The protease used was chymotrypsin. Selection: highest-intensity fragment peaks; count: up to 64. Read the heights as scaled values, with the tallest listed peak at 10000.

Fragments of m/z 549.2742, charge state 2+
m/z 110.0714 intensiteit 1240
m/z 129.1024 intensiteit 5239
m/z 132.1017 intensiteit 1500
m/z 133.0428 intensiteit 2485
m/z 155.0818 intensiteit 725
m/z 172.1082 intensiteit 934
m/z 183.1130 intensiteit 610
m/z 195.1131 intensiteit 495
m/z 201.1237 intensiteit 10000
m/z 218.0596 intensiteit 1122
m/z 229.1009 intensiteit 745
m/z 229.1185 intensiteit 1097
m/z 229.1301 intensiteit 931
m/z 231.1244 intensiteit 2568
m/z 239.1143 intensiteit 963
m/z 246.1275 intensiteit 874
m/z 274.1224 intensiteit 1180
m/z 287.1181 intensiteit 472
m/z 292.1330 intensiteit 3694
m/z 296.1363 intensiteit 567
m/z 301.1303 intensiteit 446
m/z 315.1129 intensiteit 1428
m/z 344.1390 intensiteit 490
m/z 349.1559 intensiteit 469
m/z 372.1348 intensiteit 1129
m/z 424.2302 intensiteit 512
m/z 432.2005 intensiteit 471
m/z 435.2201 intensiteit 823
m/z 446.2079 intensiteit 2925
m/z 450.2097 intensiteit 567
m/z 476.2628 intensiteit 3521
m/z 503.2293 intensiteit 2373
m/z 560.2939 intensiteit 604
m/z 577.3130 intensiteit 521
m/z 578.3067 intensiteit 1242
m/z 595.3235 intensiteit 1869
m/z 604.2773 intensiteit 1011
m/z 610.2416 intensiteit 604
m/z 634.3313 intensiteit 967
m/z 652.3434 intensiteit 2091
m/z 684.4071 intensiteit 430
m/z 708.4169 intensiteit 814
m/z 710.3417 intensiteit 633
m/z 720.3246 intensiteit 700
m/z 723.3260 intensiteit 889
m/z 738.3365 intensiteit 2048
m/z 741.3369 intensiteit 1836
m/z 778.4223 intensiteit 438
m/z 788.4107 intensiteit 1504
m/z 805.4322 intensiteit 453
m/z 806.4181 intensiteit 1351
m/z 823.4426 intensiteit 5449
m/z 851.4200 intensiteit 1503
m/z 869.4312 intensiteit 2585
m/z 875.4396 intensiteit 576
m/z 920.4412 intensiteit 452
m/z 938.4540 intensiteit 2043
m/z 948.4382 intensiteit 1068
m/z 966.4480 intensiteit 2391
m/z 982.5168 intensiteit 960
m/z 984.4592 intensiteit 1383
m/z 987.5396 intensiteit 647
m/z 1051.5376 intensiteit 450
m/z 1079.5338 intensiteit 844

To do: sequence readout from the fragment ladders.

Precursor m/z 549.2742 at 2+ works out to 1096.534 Da neutral mass.

Here is the y series, read from the C-terminus and starting from water plus a proton (19.018):
y1 132.1017: +113.0839 = L/I
y2 292.1330: +160.0313 = C(+57.02)
y3 349.1559: +57.0229 = G
y4 446.2079: +97.0520 = P
y5 503.2293: +57.0214 = G
y6 604.2773: +101.0480 = T
y7 741.3369: +137.0596 = H
y8 869.4312: +128.0943 = K
y9 982.5168: +113.0856 = L/I
Subtracting the last y ion from MH+: 115.02 = D

b series | from N-terminus | start H+ (1.007):
b2 229.1185: +228.1112 = a gap that may be D + L/I, or E + V, or M + P (this step gives no order)
b(n) 595.3235: +366.2050 = an unresolved gap
b(n) 652.3434: +57.0199 = G
b(n) 806.4181: +154.0747 = a gap that may be G + P (this step gives no order)
b(n) 966.4480: +160.0299 = C(+57.02)
Step from the last b ion to MH+ less water: 113.08 = L/I

Answer: the peptide is DLKHTGPGC[Carbamidomethyl]L, with calculated mass 1096.534 Da. The masses do not tell L from I, so that choice is not read from the ladders.

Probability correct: 99%
Assignments: {"imm. H": 110.0714, "y1+": 132.1017, "imm. C(cam)": 133.0428, "internal GP": 155.0818, "a2+": 201.1237, "internal GC[Carbamidomethyl]": 218.0596, "b2+": 229.1185, "internal HT": 239.1143, "y2-H2O+": 274.1224, "y2+": 292.1330, "internal HTG": 296.1363, "internal PGC[Carbamidomethyl]": 315.1129, "y3+": 349.1559, "internal GPGC[Carbamidomethyl]": 372.1348, "internal KHTG": 424.2302, "y8++": 435.2201, "y4+": 446.2079, "b4-H2O+": 476.2628, "y5+": 503.2293, "b5-H2O+": 577.3130, "b5+": 595.3235, "y6+": 604.2773, "b6-H2O+": 634.3313, "b6+": 652.3434, "y7-H2O+": 723.3260, "y7+": 741.3369, "a8+": 778.4223, "b8-H2O+": 788.4107, "b8+": 806.4181, "y8-H2O+": 851.4200, "y8+": 869.4312, "a9+": 938.4540, "b9-H2O+": 948.4382, "b9+": 966.4480, "y9+": 982.5168}